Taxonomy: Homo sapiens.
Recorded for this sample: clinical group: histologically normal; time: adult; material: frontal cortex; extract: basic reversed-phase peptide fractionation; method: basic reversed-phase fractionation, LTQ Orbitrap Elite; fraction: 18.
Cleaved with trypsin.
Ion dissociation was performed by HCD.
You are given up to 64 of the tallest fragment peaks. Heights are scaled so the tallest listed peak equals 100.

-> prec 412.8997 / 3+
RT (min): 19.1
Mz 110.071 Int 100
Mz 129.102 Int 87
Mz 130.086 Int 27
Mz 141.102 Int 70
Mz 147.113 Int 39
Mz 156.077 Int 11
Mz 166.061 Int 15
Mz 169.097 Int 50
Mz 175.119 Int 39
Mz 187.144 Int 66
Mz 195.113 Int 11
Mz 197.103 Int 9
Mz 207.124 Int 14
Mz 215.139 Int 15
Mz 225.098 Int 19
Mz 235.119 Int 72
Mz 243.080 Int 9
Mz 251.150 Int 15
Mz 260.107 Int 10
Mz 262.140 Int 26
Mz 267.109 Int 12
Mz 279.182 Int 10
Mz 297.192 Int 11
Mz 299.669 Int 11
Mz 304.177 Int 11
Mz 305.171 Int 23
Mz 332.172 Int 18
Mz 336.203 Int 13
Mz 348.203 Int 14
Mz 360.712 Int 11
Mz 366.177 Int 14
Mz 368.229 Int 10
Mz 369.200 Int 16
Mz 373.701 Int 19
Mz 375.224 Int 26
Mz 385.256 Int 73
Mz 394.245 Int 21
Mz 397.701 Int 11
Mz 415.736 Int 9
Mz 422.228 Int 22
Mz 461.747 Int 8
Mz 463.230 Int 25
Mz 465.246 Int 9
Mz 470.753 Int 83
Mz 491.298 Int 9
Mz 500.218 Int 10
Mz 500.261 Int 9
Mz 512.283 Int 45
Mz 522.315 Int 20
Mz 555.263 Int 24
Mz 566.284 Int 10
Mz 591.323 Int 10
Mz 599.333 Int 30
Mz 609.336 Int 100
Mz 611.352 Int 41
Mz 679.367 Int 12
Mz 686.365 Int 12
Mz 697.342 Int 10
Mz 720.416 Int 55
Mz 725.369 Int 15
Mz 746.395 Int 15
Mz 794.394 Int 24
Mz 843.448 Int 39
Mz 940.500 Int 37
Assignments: imm(H) (110.071) | y1-H2O (129.102) | y1-NH3 (130.086) | y1 (147.113) | y2 (262.140) | b3-H2O (279.182) | b3 (297.192) | y5^2 (305.171) | int PPH (332.172) | int PHL (348.203) | int HLN[Deamidated] (366.177) | y6^2 (373.701) | y3 (375.224) | b4 (394.245) | y7^2 (422.228) | int PHLN[Deamidated] (463.230) | y8^2 (470.753) | b5 (491.298) | int PAPPH (500.261) | y4 (512.283) | int PPHPH (566.284) | y5 (609.336) | int PPHPHL (679.367) | int PHPHLN[Deamidated] (697.342) | y6 (746.395) | y7 (843.448) | y8 (940.500)
Best match: KPAPPHPHLN[Deamidated]K
Confidence in the match: 99%
Modified residues: deamidation on N10 | Theoretical neutral mass: 1235.6775 Da | Precursor mass error: -0.2 ppm | Precursor neutral mass: 1235.677 Da | Stretches of unproven order: K1-A3